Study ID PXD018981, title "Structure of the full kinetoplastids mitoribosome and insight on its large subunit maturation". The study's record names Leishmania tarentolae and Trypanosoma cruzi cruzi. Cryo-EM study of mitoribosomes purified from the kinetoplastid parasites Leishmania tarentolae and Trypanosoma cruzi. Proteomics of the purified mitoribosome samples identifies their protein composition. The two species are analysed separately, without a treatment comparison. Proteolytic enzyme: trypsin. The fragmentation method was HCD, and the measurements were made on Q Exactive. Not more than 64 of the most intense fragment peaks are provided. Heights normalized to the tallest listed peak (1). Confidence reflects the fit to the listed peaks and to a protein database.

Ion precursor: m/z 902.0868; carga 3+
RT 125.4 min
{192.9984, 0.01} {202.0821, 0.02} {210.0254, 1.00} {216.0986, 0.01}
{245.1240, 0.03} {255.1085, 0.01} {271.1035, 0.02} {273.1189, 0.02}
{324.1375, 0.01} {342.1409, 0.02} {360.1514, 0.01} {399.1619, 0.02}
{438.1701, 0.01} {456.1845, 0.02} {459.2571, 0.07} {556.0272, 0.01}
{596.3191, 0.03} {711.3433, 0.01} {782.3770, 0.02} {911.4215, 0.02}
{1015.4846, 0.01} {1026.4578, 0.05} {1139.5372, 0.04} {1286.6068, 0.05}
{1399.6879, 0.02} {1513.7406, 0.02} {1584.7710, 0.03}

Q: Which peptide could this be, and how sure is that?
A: GSGASGGGGSASSSLANLFLDEADHPNTK [confident, 99%]

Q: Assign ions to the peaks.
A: y4 459.2571 | y5 596.3191 | y6 711.3433 | y7 782.3770 | y8 911.4215 | y9 1026.4578 | y10 1139.5372 | y11 1286.6068 | y12 1399.6879 | y13 1513.7406 | y14 1584.7710 | y19++ 1015.4846 | b3 202.0821 | b4 273.1189 | b5 360.1514 | b4-H2O 255.1085 | b5-H2O 342.1409 | b6-H2O 399.1619 | b7-H2O 456.1845 | a4 245.1240 | int SGA 216.0986

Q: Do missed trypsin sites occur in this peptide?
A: Count: 0.

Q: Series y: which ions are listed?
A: y4, y5, y6, y7, y8, y9, y10, y11, y12, y13, y14 and y19.